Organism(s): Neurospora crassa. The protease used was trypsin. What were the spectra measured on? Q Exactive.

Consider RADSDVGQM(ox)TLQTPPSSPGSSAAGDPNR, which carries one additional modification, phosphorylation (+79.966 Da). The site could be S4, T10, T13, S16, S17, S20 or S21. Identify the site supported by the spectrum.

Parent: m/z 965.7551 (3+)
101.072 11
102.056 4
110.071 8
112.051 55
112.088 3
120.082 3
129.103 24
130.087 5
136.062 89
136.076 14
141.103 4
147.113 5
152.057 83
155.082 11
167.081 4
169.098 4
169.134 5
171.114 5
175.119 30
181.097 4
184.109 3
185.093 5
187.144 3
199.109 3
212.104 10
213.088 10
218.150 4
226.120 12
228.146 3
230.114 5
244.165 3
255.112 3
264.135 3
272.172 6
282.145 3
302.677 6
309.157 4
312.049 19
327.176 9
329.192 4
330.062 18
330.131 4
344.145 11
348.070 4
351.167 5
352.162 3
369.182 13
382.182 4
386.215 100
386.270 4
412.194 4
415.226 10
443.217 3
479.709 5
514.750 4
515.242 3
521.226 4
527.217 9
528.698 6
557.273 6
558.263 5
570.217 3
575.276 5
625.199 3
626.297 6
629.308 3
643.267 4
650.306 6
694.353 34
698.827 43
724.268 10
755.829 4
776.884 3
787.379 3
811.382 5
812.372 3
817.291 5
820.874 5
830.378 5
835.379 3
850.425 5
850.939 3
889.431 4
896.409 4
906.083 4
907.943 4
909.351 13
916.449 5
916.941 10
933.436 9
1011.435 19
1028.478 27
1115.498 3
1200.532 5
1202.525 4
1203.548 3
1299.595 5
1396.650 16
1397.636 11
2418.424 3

With the modification at S4, the peptide reads RADS(ph)DVGQM(ox)TLQTPPSSPGSSAAGDPNR. Localization to S4 is in line with b9^2+ at 528.698, b6 at 724.268 and b8 at 909.351; localization to T10 is not. Judged by b9^2+ at 528.698, b6 at 724.268 and b8 at 909.351, the fit is to S4 and not to T13. Compatible with y15^2+ at 698.827, b8 at 909.351 and y15 at 1396.650: S4. Not compatible: S16.

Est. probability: 99%
Interpreted peaks:
  101.072 imm. Q
  112.088 imm. R-NH3
  175.119 y1
  212.104 internal SAA-H2O
  228.146 b2
  230.114 internal SAA
  264.135 internal PPS-H2O
  282.145 internal PPS
  386.215 y3
  412.194 b4-H3PO4
  479.709 b9-H3PO4^2+
  514.750 y11^2+
  527.217 b5-H3PO4
  528.698 b9^2+
  558.263 y5
  570.217 b10-H2O^2+
  625.199 b5
  626.297 b6-H3PO4
  629.308 y6
  650.306 y14^2+
  698.827 y15^2+
  724.268 b6
  787.379 y8
  811.382 b8-H3PO4
  909.351 b8
  1011.435 b19^2+
  1028.478 y11
  1115.498 y12
  1202.525 y13
  1299.595 y14
  1396.650 y15